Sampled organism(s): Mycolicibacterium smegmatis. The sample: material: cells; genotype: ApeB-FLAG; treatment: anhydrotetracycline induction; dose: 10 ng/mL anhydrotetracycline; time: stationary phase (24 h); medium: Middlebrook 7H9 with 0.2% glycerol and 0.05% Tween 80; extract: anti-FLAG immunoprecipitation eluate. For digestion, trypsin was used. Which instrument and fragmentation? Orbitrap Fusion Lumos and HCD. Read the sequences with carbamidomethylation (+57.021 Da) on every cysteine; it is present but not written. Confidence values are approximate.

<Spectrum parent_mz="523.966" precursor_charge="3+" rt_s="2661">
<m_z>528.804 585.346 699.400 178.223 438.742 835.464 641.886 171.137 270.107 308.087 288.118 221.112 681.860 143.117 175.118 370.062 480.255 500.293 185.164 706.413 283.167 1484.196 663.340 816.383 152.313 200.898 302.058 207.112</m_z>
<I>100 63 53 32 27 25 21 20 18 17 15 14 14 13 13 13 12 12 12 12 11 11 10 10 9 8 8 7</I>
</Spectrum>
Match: ATDLLGGRVQWVVR, good
Modifications: none
Molecular formula: C70H116N22O19
Calculated mass: 1568.8787 Da
Explained intensity: 51%
Bond coverage: 6 of 13
Organism: Mycolicibacterium smegmatis
Observed mass: 1568.876 Da
Fragment ions: 175.118 = y1; 500.293 = y8++; 528.804 = y9++; 585.346 = y10++; 641.886 = y11++; 699.400 = y12++; 288.118 = b3; 270.107 = b3-H2O